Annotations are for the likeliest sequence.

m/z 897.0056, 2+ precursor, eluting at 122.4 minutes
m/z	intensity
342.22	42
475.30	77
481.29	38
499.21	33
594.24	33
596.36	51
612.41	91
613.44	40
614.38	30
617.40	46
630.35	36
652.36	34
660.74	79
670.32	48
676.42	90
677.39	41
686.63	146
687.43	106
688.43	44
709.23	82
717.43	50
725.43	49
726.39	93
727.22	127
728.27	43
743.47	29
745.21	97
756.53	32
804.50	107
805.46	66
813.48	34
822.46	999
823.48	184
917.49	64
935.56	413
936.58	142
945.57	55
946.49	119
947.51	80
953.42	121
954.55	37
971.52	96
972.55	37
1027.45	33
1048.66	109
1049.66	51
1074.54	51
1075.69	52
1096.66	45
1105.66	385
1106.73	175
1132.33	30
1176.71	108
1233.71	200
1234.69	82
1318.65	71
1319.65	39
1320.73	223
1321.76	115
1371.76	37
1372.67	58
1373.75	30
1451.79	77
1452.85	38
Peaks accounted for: 475.30 y4, 612.41 y5 +H, 725.43 y6 +L, 822.46 y7 +P, 935.56 y8 +L, 1048.66 y9 +L, 1105.66 y10 +G, 1176.71 y11 +A, 1233.71 y12 +G, 1320.73 y13 +S, 1451.79 y14 +M, 726.39 y14 2+, 342.22 b3 +DLL, 745.21 b8, 971.52 b10 +LL, 1318.65 b13 +PLH, 594.24 y5-H2O, 804.50 y7-H2O, 917.49 y8-H2O, 670.32 b7-H2O, 953.42 b10-H2O, 613.44 y5 M+1, 823.48 y7 M+1, 936.58 y8 M+1, 954.55 b10-H2O M+1, 972.55 b10 M+1, 1049.66 y9 M+1, 1106.73 y10 M+1, 1234.69 y12 M+1, 1319.65 b13 M+1, 1321.76 y13 M+1, 1452.85 y14 M+1
Interpretation: DLLMSGAGLLPLHSQLK (prob. 0.99)
Modifications: none; Molecular formula: C80H137N21O23S; Monoisotopic mass: 1791.9917 Da; Backbone bonds with an ion: 11 of 16; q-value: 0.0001; Protein match: Uncharacterized protein (Bd2852, Q6MJC8); Location: 107-123; Species: Bdellovibrio bacteriovorus; Neutral mass: 1791.997 Da; Order not fixed by the main ion series: D1-L3, S14-K17

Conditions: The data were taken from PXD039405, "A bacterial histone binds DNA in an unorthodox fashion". Sample conditions: organism: Bdellovibrio bacteriovorus; material: cells; extract: sucrose gradient top fraction (soluble cytosolic proteins); method: LTQ Orbitrap Velos, CID, 120 min stepped gradient. Enzymatic digestion was performed using trypsin. Fragmentation was carried out by CID. The fragment scans are low resolution (about ±0.5 m/z).